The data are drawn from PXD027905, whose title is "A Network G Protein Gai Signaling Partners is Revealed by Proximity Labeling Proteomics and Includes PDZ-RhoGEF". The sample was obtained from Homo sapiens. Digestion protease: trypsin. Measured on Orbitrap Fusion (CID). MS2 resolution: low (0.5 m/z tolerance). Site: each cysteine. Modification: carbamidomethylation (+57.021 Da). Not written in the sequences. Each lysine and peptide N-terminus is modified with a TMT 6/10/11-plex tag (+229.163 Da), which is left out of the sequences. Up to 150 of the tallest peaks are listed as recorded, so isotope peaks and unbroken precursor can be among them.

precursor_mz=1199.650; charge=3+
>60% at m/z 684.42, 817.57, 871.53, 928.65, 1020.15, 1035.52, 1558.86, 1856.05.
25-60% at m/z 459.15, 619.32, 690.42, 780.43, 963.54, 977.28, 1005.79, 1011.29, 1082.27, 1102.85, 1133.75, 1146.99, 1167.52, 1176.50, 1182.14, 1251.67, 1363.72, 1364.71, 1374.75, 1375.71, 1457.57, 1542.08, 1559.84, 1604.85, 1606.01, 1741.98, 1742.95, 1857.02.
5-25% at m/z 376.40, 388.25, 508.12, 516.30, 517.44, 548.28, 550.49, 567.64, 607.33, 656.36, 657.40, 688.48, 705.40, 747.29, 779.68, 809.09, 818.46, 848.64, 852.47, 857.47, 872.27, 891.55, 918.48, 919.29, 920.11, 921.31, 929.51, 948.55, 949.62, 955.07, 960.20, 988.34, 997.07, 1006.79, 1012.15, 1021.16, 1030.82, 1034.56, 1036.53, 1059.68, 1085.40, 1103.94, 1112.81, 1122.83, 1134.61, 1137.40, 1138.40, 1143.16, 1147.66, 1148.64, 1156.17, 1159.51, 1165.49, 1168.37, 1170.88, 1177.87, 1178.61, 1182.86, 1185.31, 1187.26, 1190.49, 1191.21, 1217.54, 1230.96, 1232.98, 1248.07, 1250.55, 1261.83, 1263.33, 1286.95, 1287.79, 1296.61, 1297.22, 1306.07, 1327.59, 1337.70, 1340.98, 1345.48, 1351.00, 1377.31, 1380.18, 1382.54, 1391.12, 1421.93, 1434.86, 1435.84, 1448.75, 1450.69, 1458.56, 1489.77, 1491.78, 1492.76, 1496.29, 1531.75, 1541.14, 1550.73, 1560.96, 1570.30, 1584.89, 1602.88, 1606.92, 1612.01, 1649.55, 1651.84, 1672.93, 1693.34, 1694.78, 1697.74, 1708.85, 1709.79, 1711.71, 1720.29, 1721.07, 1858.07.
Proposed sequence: ASAGPAPGPVVTAEGLHPSLPSPTGNSTPLGSSK (0.99)
Mods: only the fixed ones; Calculated monoisotopic mass: 3595.9252 Da; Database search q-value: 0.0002; Protein match: TBC1 domain family member 10B (TBC1D10B, Q4KMP7); Measured neutral mass: 3595.928 Da
Marked peaks: [(1558.86, "y14"), (684.42, "b6"), (817.57, "y6"), (928.65, "y17++"), (1856.05, "y17"), (871.53, "b17++"), (1020.15, "b20++"), (1182.14, "y22++"), (1559.84, "y14 isotope"), (1857.02, "y17 isotope"), (1741.98, "b17"), (1176.50, "y10"), (1604.85, "b16"), (1457.57, "y28++"), (1146.99, "y21++"), (1005.79, "y8"), (1606.01, "b16 isotope"), (1742.95, "b17 isotope"), (963.54, "b19++"), (1082.27, "y20++"), (1375.71, "y12 isotope"), (1374.75, "y12"), (1133.75, "b11"), (1287.79, "b13-H2O or b26-H2O++"), (818.46, "y6 isotope"), (516.30, "b4"), (1232.98, "y23++"), (607.33, "y4"), (1496.29, "b30++"), (1491.78, "b15"), (388.25, "b2"), (1434.86, "b14"), (1134.61, "b11 isotope"), (918.48, "y7"), (997.07, "y18++"), (1034.56, "b10"), (1006.79, "y8 isotope"), (376.40, "y1"), (550.49, "y3"), (1380.18, "y26++")]